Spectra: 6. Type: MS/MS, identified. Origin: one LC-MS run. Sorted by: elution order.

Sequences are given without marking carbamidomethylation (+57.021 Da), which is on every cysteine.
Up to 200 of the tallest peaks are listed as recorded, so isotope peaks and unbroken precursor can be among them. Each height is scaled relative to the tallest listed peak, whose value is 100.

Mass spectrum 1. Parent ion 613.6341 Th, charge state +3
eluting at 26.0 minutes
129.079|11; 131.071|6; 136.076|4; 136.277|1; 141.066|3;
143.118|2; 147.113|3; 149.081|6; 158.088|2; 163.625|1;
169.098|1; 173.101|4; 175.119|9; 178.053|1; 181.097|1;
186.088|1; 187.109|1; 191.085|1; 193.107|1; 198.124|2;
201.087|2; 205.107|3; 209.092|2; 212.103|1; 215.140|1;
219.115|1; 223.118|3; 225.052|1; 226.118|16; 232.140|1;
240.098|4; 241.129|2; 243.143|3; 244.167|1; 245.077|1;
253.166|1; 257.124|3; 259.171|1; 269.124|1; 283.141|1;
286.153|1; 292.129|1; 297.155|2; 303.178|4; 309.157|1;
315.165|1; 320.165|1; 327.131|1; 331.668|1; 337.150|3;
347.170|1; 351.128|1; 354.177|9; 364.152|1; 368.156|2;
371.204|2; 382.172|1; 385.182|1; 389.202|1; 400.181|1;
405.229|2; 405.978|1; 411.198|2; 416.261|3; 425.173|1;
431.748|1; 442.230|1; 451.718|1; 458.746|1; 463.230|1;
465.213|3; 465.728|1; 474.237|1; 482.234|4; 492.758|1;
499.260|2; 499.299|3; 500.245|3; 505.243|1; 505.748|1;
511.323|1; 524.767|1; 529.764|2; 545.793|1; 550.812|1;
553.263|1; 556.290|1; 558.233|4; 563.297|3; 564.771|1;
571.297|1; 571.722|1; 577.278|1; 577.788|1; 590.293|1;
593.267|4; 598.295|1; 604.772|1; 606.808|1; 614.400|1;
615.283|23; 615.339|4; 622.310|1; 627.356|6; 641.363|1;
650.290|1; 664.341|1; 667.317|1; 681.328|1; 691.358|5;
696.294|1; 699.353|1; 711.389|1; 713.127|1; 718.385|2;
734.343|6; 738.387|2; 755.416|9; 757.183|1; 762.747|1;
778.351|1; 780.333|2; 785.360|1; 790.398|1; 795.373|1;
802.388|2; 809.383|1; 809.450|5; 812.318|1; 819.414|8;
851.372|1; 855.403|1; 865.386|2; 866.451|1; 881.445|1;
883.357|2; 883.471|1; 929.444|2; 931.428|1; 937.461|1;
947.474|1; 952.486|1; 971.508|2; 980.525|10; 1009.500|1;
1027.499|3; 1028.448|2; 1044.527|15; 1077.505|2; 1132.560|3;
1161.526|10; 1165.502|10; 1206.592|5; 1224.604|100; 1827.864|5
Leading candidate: GGAPQQQQPQQQM[Oxidation]IQR [good]
Theoretical neutral mass: 1837.8853 Da
Assigned peaks:
175.119,y1
303.178,y2
416.261,y3
563.297,y4
691.358,y5
819.414,y6
947.474,y7
474.237,y7^2
1044.527,y8
186.088,b3
283.141,b4
411.198,b5
667.317,b7
795.373,b8
286.153,y2-NH3
499.299,y4-CH4SO
627.356,y5-CH4SO
755.416,y6-CH4SO
802.388,y6-NH3
883.471,y7-CH4SO
465.728,y7-NH3^2
980.525,y8-CH4SO
1027.499,y8-NH3
650.290,b7-NH3
778.351,b8-NH3

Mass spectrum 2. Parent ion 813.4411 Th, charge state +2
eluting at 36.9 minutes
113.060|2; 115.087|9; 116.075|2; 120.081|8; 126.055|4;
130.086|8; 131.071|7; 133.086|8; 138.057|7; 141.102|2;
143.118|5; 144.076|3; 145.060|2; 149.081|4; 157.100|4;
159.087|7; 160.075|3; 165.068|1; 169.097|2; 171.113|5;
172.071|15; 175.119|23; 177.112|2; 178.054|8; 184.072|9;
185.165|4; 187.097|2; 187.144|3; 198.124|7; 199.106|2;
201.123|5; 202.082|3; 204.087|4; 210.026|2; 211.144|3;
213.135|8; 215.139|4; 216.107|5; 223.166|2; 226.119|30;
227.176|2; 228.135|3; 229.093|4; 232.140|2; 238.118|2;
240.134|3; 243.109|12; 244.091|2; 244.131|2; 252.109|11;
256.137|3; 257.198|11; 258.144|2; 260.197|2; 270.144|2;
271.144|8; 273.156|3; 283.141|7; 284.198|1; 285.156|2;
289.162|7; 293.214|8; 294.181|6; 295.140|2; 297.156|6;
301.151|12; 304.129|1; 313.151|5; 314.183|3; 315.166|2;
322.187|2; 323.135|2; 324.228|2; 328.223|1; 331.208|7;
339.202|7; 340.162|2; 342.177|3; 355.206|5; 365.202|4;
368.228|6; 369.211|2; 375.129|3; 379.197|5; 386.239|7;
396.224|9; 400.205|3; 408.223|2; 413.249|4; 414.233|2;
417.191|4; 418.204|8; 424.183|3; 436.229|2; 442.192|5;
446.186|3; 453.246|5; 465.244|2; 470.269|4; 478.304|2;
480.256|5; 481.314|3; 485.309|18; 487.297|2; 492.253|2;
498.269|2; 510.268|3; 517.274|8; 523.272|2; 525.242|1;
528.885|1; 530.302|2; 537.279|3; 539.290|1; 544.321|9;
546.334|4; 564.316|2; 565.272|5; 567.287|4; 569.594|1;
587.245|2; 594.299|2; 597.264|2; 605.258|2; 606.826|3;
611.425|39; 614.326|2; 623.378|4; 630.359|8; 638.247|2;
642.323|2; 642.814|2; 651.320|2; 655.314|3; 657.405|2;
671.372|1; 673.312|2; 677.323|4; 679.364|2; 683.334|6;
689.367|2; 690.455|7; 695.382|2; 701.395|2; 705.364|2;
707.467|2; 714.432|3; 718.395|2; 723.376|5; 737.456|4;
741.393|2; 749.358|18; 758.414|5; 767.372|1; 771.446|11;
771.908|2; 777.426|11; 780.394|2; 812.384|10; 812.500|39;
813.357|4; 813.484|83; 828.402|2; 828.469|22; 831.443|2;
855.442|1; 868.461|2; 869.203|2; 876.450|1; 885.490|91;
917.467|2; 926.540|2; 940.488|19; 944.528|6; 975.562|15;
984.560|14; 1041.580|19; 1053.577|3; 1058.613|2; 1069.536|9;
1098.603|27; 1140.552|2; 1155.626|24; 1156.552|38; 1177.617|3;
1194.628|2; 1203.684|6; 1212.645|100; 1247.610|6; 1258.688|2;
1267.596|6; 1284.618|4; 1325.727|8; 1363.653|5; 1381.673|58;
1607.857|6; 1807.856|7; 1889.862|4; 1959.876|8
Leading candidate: GSVGLGGGGVGGGGLGGVGVR [firm]
Theoretical neutral mass: 1624.8645 Da
Assigned peaks:
175.119,y1
331.208,y3
487.297,y5
544.321,y6
657.405,y7
714.432,y8
771.446,y9
828.469,y10
885.490,y11
984.560,y12
1041.580,y13
1098.603,y14
1155.626,y15
1212.645,y16
606.826,y16^2
1325.727,y17
145.060,b2
244.131,b3
301.151,b4
414.233,b5
642.323,b9
741.393,b10
314.183,y3-NH3
413.249,y4-NH3
470.269,y5-NH3
868.461,y11-NH3
226.119,b3-H2O
283.141,b4-H2O
396.224,b5-H2O
453.246,b6-H2O
510.268,b7-H2O
567.287,b8-H2O
723.376,b10-H2O
780.394,b11-H2O
273.156,a4
386.239,a5
614.326,a9
143.118,GL-CO internal
171.113,GL internal
228.135,GLG internal
229.093,GGGG internal
285.156,GLGG internal
Probably co-isolated: NGAPQSEYFLVENR, 2+, precursor 812.39. Ions: b2 172.071, b3 243.109, y2 289.162, b4 340.162, y3 418.204, y4 517.274, y5 630.359, y6 777.426, y7 940.488, y8 1069.536, y10 1284.618, y11 1381.673

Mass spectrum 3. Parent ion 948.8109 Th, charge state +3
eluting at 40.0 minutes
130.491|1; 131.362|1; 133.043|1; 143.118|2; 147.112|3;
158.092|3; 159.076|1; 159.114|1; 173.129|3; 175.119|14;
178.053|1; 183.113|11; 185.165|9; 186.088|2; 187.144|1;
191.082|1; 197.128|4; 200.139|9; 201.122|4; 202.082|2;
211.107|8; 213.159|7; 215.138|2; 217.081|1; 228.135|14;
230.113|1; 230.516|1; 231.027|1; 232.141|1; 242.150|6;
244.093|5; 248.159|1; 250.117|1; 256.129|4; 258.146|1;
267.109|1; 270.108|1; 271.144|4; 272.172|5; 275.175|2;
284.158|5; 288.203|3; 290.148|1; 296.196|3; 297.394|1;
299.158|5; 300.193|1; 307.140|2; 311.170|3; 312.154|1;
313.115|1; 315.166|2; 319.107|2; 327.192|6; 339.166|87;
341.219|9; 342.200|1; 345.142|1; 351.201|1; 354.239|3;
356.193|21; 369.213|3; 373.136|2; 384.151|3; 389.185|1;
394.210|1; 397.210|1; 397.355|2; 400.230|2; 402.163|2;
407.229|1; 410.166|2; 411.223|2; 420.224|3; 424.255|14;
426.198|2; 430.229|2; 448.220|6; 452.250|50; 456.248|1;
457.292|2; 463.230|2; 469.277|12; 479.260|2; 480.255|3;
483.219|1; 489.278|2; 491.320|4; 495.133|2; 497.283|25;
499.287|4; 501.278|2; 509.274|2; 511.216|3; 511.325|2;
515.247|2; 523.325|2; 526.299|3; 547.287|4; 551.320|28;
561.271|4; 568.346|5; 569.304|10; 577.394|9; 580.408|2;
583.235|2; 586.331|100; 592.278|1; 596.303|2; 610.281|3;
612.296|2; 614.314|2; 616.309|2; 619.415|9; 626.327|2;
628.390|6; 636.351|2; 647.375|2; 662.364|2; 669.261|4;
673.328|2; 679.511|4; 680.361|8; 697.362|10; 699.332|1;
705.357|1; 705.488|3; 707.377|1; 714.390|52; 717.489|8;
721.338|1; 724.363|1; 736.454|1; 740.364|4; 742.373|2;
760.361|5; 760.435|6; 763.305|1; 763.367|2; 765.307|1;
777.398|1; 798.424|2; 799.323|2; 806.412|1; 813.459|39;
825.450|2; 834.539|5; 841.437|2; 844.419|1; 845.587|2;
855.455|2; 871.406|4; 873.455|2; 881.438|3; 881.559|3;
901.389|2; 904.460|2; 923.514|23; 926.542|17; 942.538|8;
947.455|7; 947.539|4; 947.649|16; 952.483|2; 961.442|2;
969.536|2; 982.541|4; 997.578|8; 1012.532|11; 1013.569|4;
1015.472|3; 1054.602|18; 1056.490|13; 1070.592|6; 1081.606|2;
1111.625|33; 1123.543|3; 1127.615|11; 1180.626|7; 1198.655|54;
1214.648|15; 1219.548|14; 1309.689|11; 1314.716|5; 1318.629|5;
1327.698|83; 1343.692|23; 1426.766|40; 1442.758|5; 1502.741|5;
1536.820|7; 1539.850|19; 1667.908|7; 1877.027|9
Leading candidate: VINEENISESKVALVYGQMNEPPGAR [good]
Theoretical neutral mass: 2843.4124 Da
Assigned peaks:
175.119,y1
400.230,y4
497.283,y5
626.327,y6
740.364,y7
871.406,y8
1056.490,y10
1219.548,y11
610.281,y11^2
1318.629,y12
1502.741,y14
213.159,b2
456.248,b4
699.332,b6
158.092,y1-NH3
480.255,y5-NH3
881.438,b8-H2O
185.165,a2

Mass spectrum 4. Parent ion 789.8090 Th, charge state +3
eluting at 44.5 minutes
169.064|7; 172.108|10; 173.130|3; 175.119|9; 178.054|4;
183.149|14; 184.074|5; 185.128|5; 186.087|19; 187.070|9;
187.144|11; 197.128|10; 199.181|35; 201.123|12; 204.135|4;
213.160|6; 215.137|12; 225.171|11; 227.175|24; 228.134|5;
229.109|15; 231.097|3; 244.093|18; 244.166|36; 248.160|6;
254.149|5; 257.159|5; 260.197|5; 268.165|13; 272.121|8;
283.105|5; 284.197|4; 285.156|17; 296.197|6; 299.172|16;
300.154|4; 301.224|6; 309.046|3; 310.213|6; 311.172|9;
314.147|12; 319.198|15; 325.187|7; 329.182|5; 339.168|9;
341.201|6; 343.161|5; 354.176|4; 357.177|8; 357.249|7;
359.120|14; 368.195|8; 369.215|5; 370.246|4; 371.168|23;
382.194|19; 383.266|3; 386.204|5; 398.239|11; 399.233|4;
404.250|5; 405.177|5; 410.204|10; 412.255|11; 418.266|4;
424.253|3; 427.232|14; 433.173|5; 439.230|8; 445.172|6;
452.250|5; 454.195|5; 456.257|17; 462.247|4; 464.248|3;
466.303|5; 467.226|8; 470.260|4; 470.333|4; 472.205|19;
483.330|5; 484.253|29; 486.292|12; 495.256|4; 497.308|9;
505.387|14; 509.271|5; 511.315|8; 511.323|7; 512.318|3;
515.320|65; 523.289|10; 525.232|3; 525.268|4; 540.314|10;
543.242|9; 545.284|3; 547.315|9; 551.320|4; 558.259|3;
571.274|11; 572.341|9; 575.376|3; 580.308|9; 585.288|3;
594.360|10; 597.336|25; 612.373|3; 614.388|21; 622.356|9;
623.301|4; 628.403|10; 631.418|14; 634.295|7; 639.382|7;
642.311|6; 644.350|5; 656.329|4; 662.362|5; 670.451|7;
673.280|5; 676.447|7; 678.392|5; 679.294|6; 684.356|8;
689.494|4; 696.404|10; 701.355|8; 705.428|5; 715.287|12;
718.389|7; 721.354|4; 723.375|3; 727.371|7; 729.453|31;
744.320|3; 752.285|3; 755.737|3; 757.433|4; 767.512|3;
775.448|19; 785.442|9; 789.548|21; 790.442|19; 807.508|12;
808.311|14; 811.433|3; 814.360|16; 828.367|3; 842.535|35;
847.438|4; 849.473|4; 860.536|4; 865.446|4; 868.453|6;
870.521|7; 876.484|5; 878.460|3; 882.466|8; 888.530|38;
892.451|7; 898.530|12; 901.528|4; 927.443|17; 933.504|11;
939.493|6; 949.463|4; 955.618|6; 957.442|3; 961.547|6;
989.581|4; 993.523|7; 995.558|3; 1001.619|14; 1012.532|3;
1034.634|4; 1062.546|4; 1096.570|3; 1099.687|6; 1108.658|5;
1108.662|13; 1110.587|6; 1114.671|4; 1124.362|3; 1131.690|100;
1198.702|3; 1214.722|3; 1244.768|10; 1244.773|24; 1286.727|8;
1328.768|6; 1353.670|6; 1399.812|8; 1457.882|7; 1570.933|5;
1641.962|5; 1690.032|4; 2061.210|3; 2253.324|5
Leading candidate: LLGQVTIANGGVLPNIHTVLLPK [good]
Theoretical neutral mass: 2366.4050 Da
Assigned peaks:
244.166,y2
357.249,y3
470.333,y4
670.451,y6
807.508,y7
1034.634,y9
1131.690,y10
1244.773,y11
1457.882,y14
227.175,b2
284.197,b3
412.255,b4
511.323,b5
612.373,b6
1114.671,y10-NH3
594.360,b6-H2O
199.181,a2
483.330,a5
285.156,GQV internal
299.172,LGQ internal
310.213,VLP internal
311.172,QVT-H2O internal
325.187,LPN internal
329.182,QVT internal
386.204,GQVT internal
398.239,LGQV internal
424.253,VLPN internal
462.247,PNIH internal
662.362,PNIHTV internal

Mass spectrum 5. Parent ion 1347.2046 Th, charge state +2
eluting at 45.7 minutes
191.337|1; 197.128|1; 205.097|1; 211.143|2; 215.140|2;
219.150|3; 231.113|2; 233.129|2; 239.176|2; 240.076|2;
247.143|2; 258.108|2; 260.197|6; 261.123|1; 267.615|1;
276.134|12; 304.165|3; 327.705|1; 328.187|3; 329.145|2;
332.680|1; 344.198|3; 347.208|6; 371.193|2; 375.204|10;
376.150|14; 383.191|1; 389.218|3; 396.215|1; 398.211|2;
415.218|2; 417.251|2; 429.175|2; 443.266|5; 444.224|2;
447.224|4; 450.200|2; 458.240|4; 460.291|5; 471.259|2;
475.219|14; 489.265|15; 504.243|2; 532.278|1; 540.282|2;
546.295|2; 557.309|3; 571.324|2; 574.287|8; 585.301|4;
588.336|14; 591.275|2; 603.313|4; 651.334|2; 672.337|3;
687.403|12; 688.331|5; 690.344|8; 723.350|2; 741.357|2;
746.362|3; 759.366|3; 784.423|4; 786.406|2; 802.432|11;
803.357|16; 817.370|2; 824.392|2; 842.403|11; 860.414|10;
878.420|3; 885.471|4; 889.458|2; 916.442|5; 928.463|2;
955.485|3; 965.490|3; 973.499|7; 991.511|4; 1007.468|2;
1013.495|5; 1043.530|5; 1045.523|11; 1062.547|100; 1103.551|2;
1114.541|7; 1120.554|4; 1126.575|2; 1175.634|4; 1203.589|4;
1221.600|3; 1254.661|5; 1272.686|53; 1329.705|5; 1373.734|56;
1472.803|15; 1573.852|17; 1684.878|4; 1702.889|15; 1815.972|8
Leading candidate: AGFVLDSSTLETVTPIPYDVVNDLK [firm]
Theoretical neutral mass: 2692.3847 Da
Assigned peaks:
260.197,y2
489.265,y4
588.336,y5
687.403,y6
802.432,y7
965.490,y8
1062.547,y9
1175.634,y10
1272.686,y11
1373.734,y12
1472.803,y13
1573.852,y14
1702.889,y15
1815.972,y16
1103.551,y20^2
276.134,b3
375.204,b4
603.313,b6
690.344,b7
878.420,b9
991.511,b10
1120.554,b11
1221.600,b12
471.259,y4-H2O
784.423,y7-H2O
1045.523,y9-NH3
1254.661,y11-H2O
1684.878,y15-H2O
585.301,b6-H2O
672.337,b7-H2O
759.366,b8-H2O
860.414,b9-H2O
973.499,b10-H2O
1203.589,b12-H2O
347.208,a4
197.128,TL-H2O internal
205.097,GF internal
211.143,PI internal
215.140,TL internal
219.150,FV-CO internal
233.129,PY-CO internal
247.143,FV internal
261.123,PY internal
304.165,GFV internal
328.187,VLD internal
329.145,VND internal
376.150,PYD internal
415.218,VLDS internal
417.251,GFVL internal
475.219,PYDV internal
574.287,PYDVV internal
688.331,PYDVVN internal

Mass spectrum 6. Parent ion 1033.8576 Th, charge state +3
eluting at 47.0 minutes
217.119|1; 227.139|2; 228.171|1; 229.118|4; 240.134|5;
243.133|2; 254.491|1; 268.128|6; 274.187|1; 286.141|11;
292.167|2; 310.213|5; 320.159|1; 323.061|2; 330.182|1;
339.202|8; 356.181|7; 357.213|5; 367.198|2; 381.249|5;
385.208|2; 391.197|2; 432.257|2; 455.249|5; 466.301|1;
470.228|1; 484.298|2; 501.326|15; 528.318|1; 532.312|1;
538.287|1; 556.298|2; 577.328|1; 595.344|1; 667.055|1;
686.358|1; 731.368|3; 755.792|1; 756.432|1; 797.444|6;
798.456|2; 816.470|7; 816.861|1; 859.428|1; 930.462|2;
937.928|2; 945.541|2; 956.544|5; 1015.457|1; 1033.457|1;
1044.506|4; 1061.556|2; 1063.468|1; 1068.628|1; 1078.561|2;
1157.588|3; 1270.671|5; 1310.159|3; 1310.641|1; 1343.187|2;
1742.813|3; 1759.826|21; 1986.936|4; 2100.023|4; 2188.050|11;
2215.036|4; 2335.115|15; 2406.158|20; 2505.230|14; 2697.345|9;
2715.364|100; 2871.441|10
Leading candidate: EVGVPLVAFSLLDSSNYTEFDISDGLRR [good]
Theoretical neutral mass: 3098.5560 Da
Assigned peaks:
501.326,y4
816.470,y7
1078.561,y9
1759.826,y15
937.928,y16^2
2188.050,y19
2335.115,y20
2406.158,y21
2505.230,y22
2715.364,y24
2871.441,y26
229.118,b2
286.141,b3
385.208,b4
595.344,b6
484.298,y4-NH3
686.358,y6-NH3
1742.813,y15-NH3
2697.345,y24-H2O
268.128,b3-H2O
367.198,b4-H2O
577.328,b6-H2O
357.213,a4
310.213,VPL internal
381.249,PLVA internal
528.318,PLVAF internal

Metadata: Digest: trypsin. Acquisition instrument: Q Exactive.